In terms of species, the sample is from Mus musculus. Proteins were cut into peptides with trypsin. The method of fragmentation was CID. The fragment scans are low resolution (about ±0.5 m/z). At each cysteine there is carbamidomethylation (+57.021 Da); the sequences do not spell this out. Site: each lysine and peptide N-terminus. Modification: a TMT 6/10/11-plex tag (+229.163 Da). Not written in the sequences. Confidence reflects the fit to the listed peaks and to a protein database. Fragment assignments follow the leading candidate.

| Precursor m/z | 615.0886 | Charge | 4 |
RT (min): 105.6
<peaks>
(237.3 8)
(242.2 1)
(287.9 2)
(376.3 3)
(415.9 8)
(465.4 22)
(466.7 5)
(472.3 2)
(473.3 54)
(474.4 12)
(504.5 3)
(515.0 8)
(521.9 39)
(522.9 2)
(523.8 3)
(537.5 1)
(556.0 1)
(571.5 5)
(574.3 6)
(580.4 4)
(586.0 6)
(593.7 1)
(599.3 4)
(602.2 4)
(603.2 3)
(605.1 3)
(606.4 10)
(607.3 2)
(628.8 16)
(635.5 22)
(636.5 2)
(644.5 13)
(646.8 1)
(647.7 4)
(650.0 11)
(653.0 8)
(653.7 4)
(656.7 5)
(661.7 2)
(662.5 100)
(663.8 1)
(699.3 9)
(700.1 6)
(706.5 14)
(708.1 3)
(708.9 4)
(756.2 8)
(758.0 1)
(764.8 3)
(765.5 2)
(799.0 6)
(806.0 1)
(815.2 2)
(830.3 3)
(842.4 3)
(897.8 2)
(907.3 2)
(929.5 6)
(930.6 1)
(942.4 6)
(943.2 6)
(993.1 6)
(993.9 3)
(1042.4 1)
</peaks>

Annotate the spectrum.
376.3,y1 +K
473.3,y2 +P
237.3,y2^2
574.3,y3 +T
523.8,y8^2
580.4,y9^2 +L
644.5,y11^2 +GA
830.3,b6
415.9,b6^2
929.5,b7 +V
465.4,b7^2
521.9,b8^2 +I
650.0,b11^2 +QGA
706.5,b12^2 +L
799.0,b14^2 +NA
842.4,b15^2 +S
942.4,b17^2 +EA
993.1,b18^2 +T
635.5,y11-18^2
699.3,y12-18^2
474.4,y2 isotope
930.6,b7 isotope

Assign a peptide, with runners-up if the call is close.
1. NSEAQAVIQGALNASEATPK [99%]

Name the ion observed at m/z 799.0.
You are looking at b14^2 at m/z 799.0, which corresponds to the first 14 residues (NSEAQAVIQGALNA), charge 2+.

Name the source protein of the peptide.
Neuron navigator 1 (Nav1, Q8CH77), residues 1151 to 1170.

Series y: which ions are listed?
y1, y2, y3, y8, y9 and y11.